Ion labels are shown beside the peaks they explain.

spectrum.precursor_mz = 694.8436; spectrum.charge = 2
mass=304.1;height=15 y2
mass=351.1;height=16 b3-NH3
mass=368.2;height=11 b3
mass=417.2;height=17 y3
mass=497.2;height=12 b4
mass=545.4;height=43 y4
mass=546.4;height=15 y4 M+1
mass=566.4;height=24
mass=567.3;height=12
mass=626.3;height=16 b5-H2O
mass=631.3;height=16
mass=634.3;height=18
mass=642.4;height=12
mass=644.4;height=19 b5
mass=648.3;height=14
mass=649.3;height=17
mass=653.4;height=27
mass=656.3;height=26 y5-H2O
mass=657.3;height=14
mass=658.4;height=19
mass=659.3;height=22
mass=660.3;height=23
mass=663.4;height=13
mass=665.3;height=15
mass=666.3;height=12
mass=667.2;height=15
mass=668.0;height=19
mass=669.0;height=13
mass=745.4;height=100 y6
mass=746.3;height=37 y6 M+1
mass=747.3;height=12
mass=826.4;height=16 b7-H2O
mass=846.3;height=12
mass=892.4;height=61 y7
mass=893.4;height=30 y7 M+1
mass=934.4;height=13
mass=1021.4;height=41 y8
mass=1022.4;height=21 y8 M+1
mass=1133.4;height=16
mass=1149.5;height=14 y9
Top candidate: (pyro)-QKQEFAEQLER
Confidence: confident
Mods: cyclisation to pyroglutamate on the N-terminus | Formula: C60H93N17O21 | Backbone bonds with an ion: 7 of 10 | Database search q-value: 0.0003 | Species: Trypanosoma cruzi | Measured neutral mass: 1387.673 Da | Stretches of unproven order: Q1-K2, A6-E7, E10-R11

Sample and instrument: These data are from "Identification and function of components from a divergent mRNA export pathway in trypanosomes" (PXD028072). Material from Trypanosoma cruzi Dm28c was analysed. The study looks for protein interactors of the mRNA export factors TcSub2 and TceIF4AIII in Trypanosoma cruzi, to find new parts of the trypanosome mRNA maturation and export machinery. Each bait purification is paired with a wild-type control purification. Affinity-purified proteins were run into 4–12% NuPAGE gel, silver-stained, excised and digested in-gel with trypsin; peptides were analysed by nano LC-MS/MS on C18 with an Orbitrap (data-dependent CID). Conditions of this sample: strain: Dm28c; treatment: pull-down bait TcSub2. Peptides were produced with trypsin as the protease. Instrument: LTQ Orbitrap XL ETD. Fragments were measured at unit resolution, so match them within 0.5 m/z.